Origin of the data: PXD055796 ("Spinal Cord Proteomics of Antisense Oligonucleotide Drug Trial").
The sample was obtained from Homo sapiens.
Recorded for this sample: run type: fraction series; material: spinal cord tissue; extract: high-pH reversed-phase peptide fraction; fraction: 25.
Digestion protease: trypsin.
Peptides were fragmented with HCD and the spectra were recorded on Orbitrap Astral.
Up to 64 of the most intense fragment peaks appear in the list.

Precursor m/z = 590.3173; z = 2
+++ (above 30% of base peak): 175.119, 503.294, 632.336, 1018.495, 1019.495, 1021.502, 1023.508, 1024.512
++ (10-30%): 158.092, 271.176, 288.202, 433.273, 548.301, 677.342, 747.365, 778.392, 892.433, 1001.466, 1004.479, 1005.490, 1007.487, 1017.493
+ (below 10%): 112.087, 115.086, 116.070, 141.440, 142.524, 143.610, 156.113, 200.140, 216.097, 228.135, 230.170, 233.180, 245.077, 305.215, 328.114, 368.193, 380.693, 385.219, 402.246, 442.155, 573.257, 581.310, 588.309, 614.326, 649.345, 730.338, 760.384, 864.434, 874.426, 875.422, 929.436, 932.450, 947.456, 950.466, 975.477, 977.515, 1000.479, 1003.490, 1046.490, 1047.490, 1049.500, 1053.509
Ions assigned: 632.336 [y5], 175.119 [y1], 503.294 [y4], 548.301 [b2], 892.433 [b5], 677.342 [b3], 778.392 [b4], 433.273 [b1], 158.092 [y1-17], 747.365 [y6], 271.176 [y2-17], 288.202 [y2], 385.219 [y3-17], 112.087 [Imm-R-17], 760.384 [b4-18], 614.326 [y5-18], 730.338 [y6-17], 402.246 [y3], 305.215 [cleaved tag], 200.140 [int NL-28], 216.097 [int TN], 649.345 [a3], 581.310 [precursor-18^2], 874.426 [b5-18], 245.077 [int DE], 864.434 [a5], 228.135 [int NL]
Assignment: [TMTpro]-QDETNLR
Certainty: confident, 99%
Explained intensity: 45%; Bond coverage: 6 of 6; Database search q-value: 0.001; Protein match: Glial fibrillary acidic protein (GFAP, P14136); Position in protein: 156-162; Observed mass: 1178.620 Da; Peptide ends: one end was not made by the enzyme; Order not fixed by the main ion series: none